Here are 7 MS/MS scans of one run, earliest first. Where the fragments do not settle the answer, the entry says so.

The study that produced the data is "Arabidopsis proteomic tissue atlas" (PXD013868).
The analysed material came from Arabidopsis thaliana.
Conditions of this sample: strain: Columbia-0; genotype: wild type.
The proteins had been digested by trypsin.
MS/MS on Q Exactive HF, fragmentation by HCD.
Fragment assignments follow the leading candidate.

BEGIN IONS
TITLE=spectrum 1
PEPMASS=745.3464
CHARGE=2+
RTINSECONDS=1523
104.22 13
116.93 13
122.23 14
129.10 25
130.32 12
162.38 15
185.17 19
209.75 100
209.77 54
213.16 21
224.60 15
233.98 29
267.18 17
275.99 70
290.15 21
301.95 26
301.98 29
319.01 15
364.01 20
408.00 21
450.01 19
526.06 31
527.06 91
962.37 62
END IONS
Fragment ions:
y_8: 962.37
b_2: 213.16
y_2: 290.15
a_2: 185.17
Sequence: VIADKPSDEEDDR as its M+1 isotope
Conf.: 0.70

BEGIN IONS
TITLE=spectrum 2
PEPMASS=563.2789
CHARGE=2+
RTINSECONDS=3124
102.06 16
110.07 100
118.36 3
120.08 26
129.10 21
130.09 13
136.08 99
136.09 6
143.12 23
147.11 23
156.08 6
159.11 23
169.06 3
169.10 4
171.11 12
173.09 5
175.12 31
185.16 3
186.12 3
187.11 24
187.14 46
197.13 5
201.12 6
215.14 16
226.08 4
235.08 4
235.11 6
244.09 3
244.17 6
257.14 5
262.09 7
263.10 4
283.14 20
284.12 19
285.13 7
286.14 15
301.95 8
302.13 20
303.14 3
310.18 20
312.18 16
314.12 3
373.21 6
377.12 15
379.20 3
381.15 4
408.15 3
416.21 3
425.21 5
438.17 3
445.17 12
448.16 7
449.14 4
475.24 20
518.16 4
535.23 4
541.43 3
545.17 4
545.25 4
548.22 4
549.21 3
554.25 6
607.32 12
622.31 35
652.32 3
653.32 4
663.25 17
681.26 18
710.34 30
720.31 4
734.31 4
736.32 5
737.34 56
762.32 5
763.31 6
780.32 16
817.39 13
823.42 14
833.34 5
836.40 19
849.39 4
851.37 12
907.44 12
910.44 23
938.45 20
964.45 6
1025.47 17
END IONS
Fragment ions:
Y immonium: 136.08
y_6: 710.34
b_2: 187.11
y_1: 147.11
a_2: 159.11
y_1-H2O: 129.10
b_3: 302.13
y_8: 938.45
y_2: 310.18
b_3-H2O: 284.12
y_9: 1025.47
E immonium: 102.06
internal DLG: 286.14
y_7: 823.42
y_1-NH3: 130.09
y_4: 554.25
y_3: 425.21
b_2-H2O: 169.10
y_5: 653.32
Sequence: VSDLGVEDYK as its M+1 isotope
Conf.: 0.99

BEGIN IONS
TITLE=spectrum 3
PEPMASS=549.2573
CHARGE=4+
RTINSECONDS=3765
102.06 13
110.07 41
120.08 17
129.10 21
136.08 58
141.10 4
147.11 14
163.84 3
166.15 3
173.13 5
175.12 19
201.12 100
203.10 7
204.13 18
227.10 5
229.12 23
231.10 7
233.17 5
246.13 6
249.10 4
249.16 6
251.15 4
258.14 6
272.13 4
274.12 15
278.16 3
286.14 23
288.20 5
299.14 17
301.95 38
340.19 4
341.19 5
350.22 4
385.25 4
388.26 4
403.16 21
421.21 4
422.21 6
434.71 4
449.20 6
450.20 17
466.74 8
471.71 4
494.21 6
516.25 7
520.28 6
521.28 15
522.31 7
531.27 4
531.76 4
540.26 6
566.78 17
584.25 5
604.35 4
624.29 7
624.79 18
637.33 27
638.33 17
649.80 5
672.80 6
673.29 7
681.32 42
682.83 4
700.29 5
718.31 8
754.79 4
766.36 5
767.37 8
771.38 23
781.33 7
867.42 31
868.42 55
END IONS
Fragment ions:
Y immonium: 136.08
y_11^2: 681.32
H immonium: 110.07
b_3: 403.16
y_1: 175.12
y_10^2 iso1: 624.79
y_9^2: 566.78
b_2: 274.12
E immonium: 102.06
b_6: 718.31
y_7^2: 466.74
b_4: 516.25
y_10^2: 624.29
a_2: 246.13
y_11-NH3^2: 672.80
b_6-H2O: 700.29
Sequence: C[Carbamidomethyl]LELDSINDAEEYHATRR as its M+2 isotope
Conf.: 0.99

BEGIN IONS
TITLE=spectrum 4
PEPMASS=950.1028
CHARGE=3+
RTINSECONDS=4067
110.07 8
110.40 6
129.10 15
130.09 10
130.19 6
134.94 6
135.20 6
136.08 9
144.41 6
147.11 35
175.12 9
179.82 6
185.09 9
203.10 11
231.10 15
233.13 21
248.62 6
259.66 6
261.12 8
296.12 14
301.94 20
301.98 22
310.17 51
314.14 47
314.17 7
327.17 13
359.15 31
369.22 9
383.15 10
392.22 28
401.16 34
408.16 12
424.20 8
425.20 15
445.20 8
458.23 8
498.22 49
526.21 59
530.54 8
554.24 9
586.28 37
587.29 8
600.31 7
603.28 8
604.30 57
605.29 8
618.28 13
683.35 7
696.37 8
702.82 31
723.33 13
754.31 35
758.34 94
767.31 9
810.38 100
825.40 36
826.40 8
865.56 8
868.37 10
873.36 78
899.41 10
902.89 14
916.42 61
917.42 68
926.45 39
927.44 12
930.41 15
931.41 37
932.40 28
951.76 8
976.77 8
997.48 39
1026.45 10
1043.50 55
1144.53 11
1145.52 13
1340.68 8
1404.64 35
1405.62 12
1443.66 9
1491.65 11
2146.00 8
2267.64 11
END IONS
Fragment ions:
b_9: 1043.50
y_2: 310.17
internal PTDSP: 498.22
internal PTD: 314.14
y_8: 926.45
y_9: 997.48
y_7: 825.40
y_1: 147.11
y_12: 1404.64
internal PTDS: 401.16
y_12^2: 702.82
b_3: 359.15
y_1-H2O: 129.10
b_8: 930.41
y_3: 425.20
b_2: 231.10
internal PTD-H2O: 296.12
y_16^2: 902.89
y_10 iso1: 1145.52
internal PYM[Oxidation]: 408.16
y_10: 1144.53
a_2: 203.10
y_13: 1491.65
y_1-NH3: 130.09
b_13: 1443.66
Y immonium: 136.08
y_4: 554.24
b_4: 458.23
b_6-H2O: 683.35
Sequence: TEQVKDNDLPTDSPYM[Oxidation]ATGTLEDYK as its M+1 isotope
Conf.: 0.99

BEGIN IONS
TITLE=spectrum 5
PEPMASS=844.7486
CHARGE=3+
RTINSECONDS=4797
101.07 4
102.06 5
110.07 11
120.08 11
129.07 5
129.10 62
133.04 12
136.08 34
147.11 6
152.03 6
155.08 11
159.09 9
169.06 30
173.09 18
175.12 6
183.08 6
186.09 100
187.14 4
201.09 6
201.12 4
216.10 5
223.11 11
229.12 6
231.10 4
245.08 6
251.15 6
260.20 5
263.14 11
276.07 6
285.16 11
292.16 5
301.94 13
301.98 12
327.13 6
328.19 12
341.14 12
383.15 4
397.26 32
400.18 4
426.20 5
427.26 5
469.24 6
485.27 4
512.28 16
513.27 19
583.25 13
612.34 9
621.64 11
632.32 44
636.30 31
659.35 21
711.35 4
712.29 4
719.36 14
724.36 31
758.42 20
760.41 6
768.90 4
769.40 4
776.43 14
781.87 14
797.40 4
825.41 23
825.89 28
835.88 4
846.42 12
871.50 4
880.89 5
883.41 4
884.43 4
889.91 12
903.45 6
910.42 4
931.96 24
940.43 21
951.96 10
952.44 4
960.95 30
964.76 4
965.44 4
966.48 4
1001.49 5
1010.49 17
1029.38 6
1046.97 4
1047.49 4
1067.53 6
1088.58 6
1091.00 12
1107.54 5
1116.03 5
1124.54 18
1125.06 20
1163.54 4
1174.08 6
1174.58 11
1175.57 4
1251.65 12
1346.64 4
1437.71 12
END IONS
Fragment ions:
b_2: 186.09
y_1-H2O: 129.10
y_3: 397.26
y_10-H2O^2: 636.30
b_2-NH3: 169.06
y_16^2: 960.95
b_8-NH3: 825.41
y_5: 659.35
y_6: 758.42
b_5: 513.27
y_19^2: 1124.54
y_17^2: 1010.49
y_4: 512.28
C(cam) immonium: 133.04
internal VDL: 328.19
b_3: 285.16
H immonium: 110.07
F immonium: 120.08
y_20^2 iso1: 1174.58
y_16-H2O^2: 951.96
b_6: 612.34
y_1: 147.11
y_20^2: 1174.08
y_2: 260.20
internal VDLV: 427.26
y_17-H2O^2: 1001.49
E immonium: 102.06
y_19-NH3^2: 1116.03
y_7: 871.50
b_4: 400.18
y_16-NH3^2: 952.44
Q immonium: 101.07
b_4-NH3: 383.15
y_11: 1346.64
a_5: 485.27
Sequence: GQVDLVTETDKGC[Carbamidomethyl]EELVFN[Deamidated]HLK
Conf.: 0.99

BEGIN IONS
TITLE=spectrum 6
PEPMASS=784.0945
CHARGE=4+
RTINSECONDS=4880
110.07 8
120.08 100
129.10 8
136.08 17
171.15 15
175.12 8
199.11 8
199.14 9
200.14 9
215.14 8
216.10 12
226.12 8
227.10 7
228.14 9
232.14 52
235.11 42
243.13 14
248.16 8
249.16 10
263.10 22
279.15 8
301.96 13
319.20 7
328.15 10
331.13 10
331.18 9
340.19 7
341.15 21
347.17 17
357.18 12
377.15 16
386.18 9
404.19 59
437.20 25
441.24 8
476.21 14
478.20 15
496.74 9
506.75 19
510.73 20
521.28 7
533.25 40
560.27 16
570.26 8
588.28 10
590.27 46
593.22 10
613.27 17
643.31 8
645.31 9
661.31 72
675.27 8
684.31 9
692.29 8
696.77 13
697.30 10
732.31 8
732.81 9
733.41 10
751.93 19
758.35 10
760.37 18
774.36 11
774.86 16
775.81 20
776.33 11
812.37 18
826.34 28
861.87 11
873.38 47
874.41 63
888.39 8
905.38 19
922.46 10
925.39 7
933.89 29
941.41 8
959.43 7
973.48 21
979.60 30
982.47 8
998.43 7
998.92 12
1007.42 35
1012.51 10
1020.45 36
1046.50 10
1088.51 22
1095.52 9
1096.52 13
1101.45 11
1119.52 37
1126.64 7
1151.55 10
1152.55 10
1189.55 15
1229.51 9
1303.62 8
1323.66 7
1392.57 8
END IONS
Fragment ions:
F immonium: 120.08
y_2: 232.14
b_7: 873.38
internal AY: 235.11
b_4: 533.25
b_9: 1119.52
b_8: 1020.45
y_19^2: 1007.42
y_18^2: 933.89
y_15^2: 826.34
b_7^2: 437.20
internal DF: 263.10
internal PQD: 341.15
y_14^2: 775.81
b_8^2: 510.73
y_17^2: 905.38
y_8: 812.37
y_3: 347.17
Y immonium: 136.08
y_5: 613.27
internal NDF: 377.15
b_9^2: 560.27
y_4: 476.21
internal GSA: 216.10
y_19-NH3^2: 998.92
y_16^2: 861.87
y_10: 1101.45
b_6: 758.35
y_6: 684.31
y_11: 1229.51
y_13^2 iso1: 732.81
b_3: 386.18
y_1: 175.12
internal PQ: 226.12
H immonium: 110.07
y_12: 1392.57
y_13^2: 732.31
y_9: 941.41
y_19-H2O^2: 998.43
Sequence: RNDFPQDFVFGSATSAYQC[Carbamidomethyl]EGAAHEDGR as its M+1 isotope
Conf.: 0.99

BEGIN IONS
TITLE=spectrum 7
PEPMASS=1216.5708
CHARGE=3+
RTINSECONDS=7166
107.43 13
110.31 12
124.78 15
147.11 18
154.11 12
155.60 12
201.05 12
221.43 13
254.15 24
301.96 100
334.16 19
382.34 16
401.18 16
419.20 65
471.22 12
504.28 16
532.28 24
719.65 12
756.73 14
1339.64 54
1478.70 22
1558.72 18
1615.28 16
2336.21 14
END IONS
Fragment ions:
b_4: 419.20
y_24^2: 1339.64
b_5: 532.28
b_3-H2O: 254.15
y_26^2: 1478.70
y_27^2: 1558.72
y_1: 147.11
y_28^2: 1615.28
a_5: 504.28
b_4-H2O: 401.18
Sequence: ASIM[Oxidation]IC[Carbamidomethyl]DYPSAIENWSN[Deamidated]EKVESEMDTVLATVK
Conf.: 0.25
Other candidates: ASIM[Oxidation]IC[Carbamidomethyl]DYPSAIEN[Deamidated]WSNEKVESEMDTVLATVK [0.25]
The doubt is over which residue is modified.